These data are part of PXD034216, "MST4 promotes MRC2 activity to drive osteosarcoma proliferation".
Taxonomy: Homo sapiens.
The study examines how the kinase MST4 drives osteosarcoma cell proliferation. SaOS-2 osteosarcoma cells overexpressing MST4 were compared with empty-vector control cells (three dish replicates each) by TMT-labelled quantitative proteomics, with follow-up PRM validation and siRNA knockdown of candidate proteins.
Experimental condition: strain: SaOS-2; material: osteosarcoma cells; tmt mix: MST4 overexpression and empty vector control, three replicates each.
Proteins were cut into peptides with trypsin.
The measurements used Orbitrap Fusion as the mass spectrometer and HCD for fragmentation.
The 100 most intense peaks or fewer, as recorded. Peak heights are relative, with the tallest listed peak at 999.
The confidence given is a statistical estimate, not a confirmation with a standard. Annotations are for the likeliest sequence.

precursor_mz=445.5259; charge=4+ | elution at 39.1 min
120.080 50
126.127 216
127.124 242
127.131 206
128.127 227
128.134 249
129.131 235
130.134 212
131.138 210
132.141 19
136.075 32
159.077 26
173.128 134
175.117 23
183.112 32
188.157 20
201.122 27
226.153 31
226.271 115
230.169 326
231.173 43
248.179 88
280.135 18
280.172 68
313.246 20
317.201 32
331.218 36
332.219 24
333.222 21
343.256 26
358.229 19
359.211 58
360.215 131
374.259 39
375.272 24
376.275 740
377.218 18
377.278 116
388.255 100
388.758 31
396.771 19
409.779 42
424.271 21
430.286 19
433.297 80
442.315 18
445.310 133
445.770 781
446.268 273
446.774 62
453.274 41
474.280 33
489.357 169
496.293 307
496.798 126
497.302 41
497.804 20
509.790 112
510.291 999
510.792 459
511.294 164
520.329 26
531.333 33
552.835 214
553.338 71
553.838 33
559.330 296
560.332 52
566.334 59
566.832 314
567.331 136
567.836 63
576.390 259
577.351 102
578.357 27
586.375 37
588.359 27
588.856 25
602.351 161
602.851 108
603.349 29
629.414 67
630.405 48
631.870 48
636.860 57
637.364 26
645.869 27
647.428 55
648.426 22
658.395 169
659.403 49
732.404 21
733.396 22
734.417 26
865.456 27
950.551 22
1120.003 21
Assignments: tag reporter (126.127), tag reporter (127.124), tag reporter (127.131), tag reporter (128.127), tag reporter (128.134), tag reporter (129.131), tag reporter (130.134), tag reporter (131.138), tag reporter+i (132.141), int AS (159.077), int SL-CO (173.128), int SL-H2O (183.112), int SL (201.122), intact tag (230.169), intact tag+i (231.173), b1 (317.201), y1 (376.275), y1+i (377.278), b3(2+) (388.255), b3(2+)+i (388.758), y2 (489.357), b5(2+) (510.291), b5(2+)+i (510.792), b5(2+)+2i (511.294), b6(2+) (566.832), b6(2+)+i (567.331), b6(2+)+2i (567.836), y3 (576.390), b7(2+) (602.351), b7(2+)+i (602.851), b7(2+)+2i (603.349), y4-H2O (629.414), y4-NH3 (630.405), b8-H2O(2+) (636.860), b8-H2O(2+)+i (637.364), b8(2+) (645.869), y4 (647.428), y4+i (648.426)
Assignment: (tmt)-STK(tmt)DELASLK(tmt)
Probability correct: 99%
Next best: none in contention
Mods: a TMT 6/10/11-plex tag on the N-terminus, a TMT 6/10/11-plex tag on K3 and a TMT 6/10/11-plex tag on K10; Calculated monoisotopic mass: 1778.0758 Da; Cleavages seen: 7 of 9; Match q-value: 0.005; Measured neutral mass: 1778.074 Da